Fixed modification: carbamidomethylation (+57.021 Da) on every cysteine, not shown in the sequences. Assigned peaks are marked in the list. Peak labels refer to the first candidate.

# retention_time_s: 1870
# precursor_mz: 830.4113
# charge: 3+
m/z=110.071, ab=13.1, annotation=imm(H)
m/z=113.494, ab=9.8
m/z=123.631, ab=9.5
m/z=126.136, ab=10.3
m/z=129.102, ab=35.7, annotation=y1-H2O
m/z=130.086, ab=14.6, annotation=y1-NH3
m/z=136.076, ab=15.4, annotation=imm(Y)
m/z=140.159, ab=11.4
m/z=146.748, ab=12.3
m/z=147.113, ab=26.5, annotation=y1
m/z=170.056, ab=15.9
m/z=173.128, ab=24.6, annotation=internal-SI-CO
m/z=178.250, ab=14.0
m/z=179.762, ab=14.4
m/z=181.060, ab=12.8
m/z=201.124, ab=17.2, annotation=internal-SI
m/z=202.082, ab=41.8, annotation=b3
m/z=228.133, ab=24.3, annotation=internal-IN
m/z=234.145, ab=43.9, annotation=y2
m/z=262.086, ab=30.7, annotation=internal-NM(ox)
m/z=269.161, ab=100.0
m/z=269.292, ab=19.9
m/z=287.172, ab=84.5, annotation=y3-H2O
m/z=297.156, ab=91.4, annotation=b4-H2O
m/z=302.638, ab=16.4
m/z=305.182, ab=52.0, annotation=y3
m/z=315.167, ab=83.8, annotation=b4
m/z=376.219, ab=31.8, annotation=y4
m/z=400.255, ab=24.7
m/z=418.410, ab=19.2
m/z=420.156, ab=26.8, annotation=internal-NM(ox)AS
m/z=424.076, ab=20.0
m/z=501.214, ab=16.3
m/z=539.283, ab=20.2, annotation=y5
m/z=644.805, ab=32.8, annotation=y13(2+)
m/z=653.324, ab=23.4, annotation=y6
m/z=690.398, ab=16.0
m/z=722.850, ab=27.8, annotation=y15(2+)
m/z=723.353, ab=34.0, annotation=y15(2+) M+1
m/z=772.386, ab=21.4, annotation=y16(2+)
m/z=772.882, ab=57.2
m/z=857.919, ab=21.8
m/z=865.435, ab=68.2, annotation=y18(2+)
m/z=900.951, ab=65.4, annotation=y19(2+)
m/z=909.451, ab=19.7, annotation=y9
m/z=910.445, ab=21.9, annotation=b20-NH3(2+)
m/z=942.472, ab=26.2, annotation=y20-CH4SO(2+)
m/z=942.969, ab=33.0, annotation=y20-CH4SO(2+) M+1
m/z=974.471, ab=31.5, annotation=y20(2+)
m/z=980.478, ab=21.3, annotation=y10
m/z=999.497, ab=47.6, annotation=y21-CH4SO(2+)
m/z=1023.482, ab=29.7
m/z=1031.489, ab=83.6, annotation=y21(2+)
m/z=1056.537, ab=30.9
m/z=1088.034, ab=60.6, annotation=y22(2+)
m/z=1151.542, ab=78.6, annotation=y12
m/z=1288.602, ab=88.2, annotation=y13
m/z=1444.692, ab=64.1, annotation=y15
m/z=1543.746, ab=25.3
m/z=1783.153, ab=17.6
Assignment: GGSIINM(ox)ASVVGVHGNAGQANYAASK [0.99]
Mods: oxidation on M7
Elemental formula: C104H169N33O36S
Calculated mass: 2488.2129 Da
Mass error: -0.3 ppm
Matched intensity: 74%
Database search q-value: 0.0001
Protein match: 3-oxoacyl-[acyl-carrier-protein] reductase (fabG, A0A0H5BA35)
Protein positions: 135-160
Protein's organism: Prevotella intermedia
Measured neutral mass: 2488.212 Da
Residues the ladder does not order: G1-S3, S9-V10, G12-V13, G15-N16, G18-A20

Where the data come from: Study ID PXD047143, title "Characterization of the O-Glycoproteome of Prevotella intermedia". The analysed material came from Prevotella intermedia ATCC 25611 = DSM 20706. Sample conditions: strain: ATCC 25611. For digestion, trypsin was used. The mass spectrometer was Orbitrap Fusion Lumos.